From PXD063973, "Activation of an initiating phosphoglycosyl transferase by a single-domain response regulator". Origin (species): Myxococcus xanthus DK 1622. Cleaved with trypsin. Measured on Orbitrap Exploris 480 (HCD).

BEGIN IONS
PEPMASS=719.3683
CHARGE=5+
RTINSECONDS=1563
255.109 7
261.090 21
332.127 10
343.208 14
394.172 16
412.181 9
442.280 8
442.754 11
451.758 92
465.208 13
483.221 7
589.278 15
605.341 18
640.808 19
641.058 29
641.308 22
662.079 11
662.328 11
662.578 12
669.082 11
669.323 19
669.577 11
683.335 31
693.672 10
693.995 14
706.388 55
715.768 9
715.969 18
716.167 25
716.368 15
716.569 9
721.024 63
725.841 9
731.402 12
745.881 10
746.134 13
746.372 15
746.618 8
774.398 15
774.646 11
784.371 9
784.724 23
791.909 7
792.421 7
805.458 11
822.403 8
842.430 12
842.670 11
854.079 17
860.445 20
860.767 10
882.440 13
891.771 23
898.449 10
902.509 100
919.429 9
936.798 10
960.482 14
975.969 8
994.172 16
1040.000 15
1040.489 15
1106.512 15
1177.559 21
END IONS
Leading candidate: QVGGSALTADIEVPKDRPSDEMSHGIPVTYVPAR, fairly high
Molecular formula: C155H250N44O52S | Precursor mass error: +1.7 ppm | Bond coverage: 11 of 33 | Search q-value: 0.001 | Source protein: 7-cyano-7-deazaguanine synthase (queC, Q1CYI2) | Stretches of unproven order: Q1-L7, D10-I11, E12-V13, P14-I26, P32-R34
Peak labels:
- y8, 902.51
- y8²⁺, 451.76
- y6, 706.39
- precursor-NH3⁵⁺ iso1, 716.17
- y21³⁺, 784.72
- int(EM), 261.09
- y5, 605.34
- precursor-NH3⁵⁺, 715.97
- y27³⁺, 994.17
- precursor-NH3⁵⁺ iso2, 716.37
- y26³⁺, 960.48
- y3, 343.21
- b10-H2O, 882.44
- y7, 805.46
- y8-H2O²⁺, 442.75
- y23³⁺, 860.77
- y25³⁺, 936.80
- precursor-H2O⁵⁺, 715.77
- b5-NH3, 412.18
- precursor-NH3⁵⁺ iso3, 716.57
- y4, 442.28
- b6-NH3, 483.22